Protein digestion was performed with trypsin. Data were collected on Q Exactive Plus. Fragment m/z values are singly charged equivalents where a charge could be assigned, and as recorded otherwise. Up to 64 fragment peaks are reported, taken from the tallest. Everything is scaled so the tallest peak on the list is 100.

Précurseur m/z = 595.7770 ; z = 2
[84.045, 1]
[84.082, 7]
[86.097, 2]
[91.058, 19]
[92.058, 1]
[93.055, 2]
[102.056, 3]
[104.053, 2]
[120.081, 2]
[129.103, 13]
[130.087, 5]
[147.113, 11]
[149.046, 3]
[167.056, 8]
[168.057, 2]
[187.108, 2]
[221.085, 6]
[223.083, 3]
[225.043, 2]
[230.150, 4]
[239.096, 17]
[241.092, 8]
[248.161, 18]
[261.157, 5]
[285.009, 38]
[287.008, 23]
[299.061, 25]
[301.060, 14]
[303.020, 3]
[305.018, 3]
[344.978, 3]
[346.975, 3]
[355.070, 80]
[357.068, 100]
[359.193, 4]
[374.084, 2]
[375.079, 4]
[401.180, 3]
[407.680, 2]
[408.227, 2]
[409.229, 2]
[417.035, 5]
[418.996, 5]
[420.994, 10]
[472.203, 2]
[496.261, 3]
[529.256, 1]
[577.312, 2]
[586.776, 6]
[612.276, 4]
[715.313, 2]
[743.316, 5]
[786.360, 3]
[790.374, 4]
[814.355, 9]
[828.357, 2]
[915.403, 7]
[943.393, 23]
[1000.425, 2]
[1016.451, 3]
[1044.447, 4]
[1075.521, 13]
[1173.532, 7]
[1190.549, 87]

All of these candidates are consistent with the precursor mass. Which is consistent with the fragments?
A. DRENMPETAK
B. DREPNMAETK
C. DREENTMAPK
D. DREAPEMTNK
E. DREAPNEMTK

The answer is B, DREPNMAETK.

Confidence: high
What each peak is:
147.11,y1
248.16,y2
790.37,y7
1075.52,y9
401.18,b3
612.28,b5
743.32,b6
814.36,b7
407.68,b7++
943.39,b8
472.20,b8++
1044.45,b9
129.10,y1-H2O
130.09,y1-NH3
230.15,y2-H2O
359.19,y3-H2O
529.26,y9-H2O++
786.36,a7
915.40,a8
1016.45,a9
586.78,prec-H2O++
1190.55,prec
84.05,immonium E-H2O
84.08,immonium K-NH3
102.06,immonium E
104.05,immonium M